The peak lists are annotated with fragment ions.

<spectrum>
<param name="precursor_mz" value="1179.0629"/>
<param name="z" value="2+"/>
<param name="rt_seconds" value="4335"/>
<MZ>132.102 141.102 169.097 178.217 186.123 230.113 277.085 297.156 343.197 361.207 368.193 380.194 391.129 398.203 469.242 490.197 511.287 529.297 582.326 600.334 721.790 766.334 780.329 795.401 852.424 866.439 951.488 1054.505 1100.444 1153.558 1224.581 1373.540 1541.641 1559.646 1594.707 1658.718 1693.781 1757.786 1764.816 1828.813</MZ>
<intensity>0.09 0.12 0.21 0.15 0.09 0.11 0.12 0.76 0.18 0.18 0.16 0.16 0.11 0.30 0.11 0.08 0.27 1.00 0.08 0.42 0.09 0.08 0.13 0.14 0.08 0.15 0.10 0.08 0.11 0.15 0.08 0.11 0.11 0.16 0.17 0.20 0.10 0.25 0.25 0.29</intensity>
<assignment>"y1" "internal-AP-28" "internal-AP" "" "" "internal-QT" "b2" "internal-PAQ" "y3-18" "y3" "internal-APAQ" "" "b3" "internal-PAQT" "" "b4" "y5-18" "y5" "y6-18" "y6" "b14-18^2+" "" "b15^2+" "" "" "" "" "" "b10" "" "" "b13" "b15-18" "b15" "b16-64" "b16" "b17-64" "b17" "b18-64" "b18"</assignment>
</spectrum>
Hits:
#1 M(ox)ENVDAMGVHTGDSVVVAPAQTL: 99%
Mods: oxidation on M1
Elemental formula: C98H161N27O36S2
Calculated mass: 2356.1039 Da
Mass error: +3.1 ppm
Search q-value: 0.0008
From protein: Carbamoyl-phosphate synthase [ammonia], mitochondrial (CPS1, P31327)
Position in protein: 650-672
Taxon: Homo sapiens
Precursor neutral mass: 2356.111 Da

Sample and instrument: The sample was sourced from Homo sapiens. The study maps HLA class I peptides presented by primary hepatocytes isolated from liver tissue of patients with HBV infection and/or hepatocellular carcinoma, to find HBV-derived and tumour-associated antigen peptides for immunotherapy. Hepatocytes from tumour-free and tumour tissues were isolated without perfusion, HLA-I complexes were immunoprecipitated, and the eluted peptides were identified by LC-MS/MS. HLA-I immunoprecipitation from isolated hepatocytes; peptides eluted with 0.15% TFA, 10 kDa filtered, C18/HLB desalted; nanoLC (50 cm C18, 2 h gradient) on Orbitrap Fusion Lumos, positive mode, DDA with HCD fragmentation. Sample conditions: extract: HLA-I bound peptides (immunoprecipitation). No digest: the peptides were measured without adding a protease. Instrument: Orbitrap Fusion Lumos (fragmentation by HCD).